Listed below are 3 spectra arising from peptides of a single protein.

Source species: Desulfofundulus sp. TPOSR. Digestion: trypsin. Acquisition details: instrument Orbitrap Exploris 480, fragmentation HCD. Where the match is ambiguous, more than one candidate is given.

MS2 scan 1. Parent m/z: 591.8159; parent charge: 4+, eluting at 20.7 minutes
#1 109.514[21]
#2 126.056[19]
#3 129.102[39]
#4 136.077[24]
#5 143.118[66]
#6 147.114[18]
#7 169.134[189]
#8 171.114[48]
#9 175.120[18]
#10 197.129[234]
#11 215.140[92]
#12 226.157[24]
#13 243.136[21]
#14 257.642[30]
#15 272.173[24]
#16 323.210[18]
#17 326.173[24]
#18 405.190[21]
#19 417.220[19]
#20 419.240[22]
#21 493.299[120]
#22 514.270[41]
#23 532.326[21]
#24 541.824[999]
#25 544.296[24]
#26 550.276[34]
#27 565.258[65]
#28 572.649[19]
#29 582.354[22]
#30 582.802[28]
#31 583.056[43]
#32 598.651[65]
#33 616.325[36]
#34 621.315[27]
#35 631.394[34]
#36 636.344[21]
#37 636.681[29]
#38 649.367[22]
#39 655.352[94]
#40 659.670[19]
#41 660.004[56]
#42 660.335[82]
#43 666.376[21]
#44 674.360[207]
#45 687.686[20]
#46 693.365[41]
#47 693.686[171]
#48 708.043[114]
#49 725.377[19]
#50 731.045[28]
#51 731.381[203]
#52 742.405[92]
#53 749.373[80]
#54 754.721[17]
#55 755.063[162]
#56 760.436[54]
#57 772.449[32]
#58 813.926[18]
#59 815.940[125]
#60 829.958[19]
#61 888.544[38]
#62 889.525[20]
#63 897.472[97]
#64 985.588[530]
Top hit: ELTGGLYFGEKKREEIPGGQR
How sure: confident
Close rivals: none close
Fragment ions:
- y(18)^3, 674.360
- y(14)^2, 815.940
- y(19)^3, 708.043
- y(15)^2, 897.472
- y(17)^3, 655.352
- y(13)^2, 742.405
- a(2), 215.140
- y(15)^3, 598.651
- y(5), 514.270
- y(5)^2, 257.642
- y(16)^3 iso1, 636.681
- b(3)-H2O, 326.173
- y(14)^3, 544.296
- immonium Y, 136.077
- y(11)^2, 649.367
- b(2), 243.136
- y(16)^3, 636.344
- y(4), 417.220
- y(1), 175.120
Probable co-eluting peptide: VPPKEVLFPR, charge 2, m/z 591.36; its peaks: b(2) 197.129, y(2) 272.173, y(3) 419.240, y(4) 532.326, y(5) 631.394, y(6) 760.436, y(8) 985.588

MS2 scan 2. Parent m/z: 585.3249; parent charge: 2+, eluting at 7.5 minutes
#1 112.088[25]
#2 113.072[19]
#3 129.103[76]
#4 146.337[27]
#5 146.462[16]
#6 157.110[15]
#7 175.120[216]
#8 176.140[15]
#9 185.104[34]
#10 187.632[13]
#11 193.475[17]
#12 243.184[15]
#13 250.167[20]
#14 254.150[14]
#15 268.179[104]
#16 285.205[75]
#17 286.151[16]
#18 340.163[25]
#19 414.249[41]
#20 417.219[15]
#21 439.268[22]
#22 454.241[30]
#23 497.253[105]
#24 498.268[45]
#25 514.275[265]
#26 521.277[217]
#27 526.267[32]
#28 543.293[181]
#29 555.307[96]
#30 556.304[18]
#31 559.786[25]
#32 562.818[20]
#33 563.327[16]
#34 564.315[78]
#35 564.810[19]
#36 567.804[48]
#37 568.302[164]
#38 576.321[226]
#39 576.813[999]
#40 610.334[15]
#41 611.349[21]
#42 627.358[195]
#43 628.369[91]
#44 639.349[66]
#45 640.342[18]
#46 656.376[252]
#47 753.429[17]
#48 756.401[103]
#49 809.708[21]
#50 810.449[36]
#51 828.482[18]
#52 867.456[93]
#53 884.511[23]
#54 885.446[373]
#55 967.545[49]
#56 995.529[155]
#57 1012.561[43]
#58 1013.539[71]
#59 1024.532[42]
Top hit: KREEIPGGQR
How sure: confident
Close rivals: none close
Fragment ions:
- precursor-NH3^2, 576.813
- y(8), 885.446
- y(5), 514.275
- b(5), 656.376
- precursor-H2O^2, 576.321
- y(9)^2, 521.277
- y(1), 175.120
- y(6), 627.358
- b(4), 543.293
- b(9), 995.529
- y(5)-NH3, 497.253
- b(2)-NH3, 268.179
- y(7), 756.401
- b(2), 285.205
- b(5)-NH3, 639.349
- b(9)^2, 498.268
- y(9)-NH3, 1024.532
- b(3), 414.249
- b(7), 810.449
- b(4)-NH3, 526.267
- int. PGGQ, 340.163
- immonium R-NH3, 112.088
- b(6), 753.429
- y(2)-NH3, 286.151
- y(1)-H2O, 157.110
- y(4), 417.219
- y(6)-NH3, 610.334

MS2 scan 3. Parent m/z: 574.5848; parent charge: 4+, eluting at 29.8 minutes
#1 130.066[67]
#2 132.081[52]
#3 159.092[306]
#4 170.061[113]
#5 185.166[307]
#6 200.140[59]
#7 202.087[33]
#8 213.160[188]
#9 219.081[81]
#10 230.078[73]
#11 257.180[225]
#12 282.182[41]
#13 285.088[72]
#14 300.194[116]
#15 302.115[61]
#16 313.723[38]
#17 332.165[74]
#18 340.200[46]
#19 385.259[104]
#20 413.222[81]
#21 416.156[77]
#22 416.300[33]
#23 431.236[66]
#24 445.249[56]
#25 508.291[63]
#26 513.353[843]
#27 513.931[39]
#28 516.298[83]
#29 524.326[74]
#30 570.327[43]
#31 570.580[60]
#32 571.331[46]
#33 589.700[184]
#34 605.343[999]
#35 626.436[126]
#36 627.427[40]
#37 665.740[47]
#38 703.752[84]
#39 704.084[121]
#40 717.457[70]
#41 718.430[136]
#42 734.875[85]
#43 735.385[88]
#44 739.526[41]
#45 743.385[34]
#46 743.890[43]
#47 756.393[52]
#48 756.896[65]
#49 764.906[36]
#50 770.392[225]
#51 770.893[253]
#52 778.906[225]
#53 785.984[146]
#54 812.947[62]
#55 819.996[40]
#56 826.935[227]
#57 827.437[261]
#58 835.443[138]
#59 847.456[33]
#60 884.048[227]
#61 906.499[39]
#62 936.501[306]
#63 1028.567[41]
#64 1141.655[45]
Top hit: WDNLPVHLRPEAGALLPLRK
How sure: confident
Close rivals: none close
Fragment ions:
- y(4), 513.353
- immonium W, 159.092
- b(15)-NH3^2 iso1, 827.437
- b(14)-NH3^2 iso1, 770.893
- b(15)-NH3^2, 826.935
- y(16)^2, 884.048
- y(4)^2, 257.180
- b(14)-NH3^2, 770.392
- b(14)^2, 778.906
- y(16)^3, 589.700
- y(14)^2, 785.984
- b(15)^2, 835.443
- y(5), 626.436
- y(19)^3 iso1, 704.084
- b(13)-NH3^2, 734.875
- y(19)^3, 703.752
- b(3), 416.156
- y(14)^3, 524.326
- int. DN, 230.078
- y(13)^2, 717.457
- b(2), 302.115
- precursor-NH3^4 iso1, 570.580
- y(3)-NH3^2, 200.140
- precursor-NH3^4, 570.327
- b(13)^2 iso1, 743.890
- y(6), 739.526
- y(5)^2, 313.723
- b(13)^2, 743.385
- y(3), 416.300

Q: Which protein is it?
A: 3-isopropylmalate dehydrogenase (leuB, A0A1M6E4N2, Desulfofundulus thermosubterraneus).

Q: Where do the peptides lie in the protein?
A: WDNLPVHLRPEAGALLPLRK (79-98), ELTGGLYFGEKKREEIPGGQR (136-156), KREEIPGGQR (147-156).

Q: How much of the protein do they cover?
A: Covered residues: 41/361 (11%).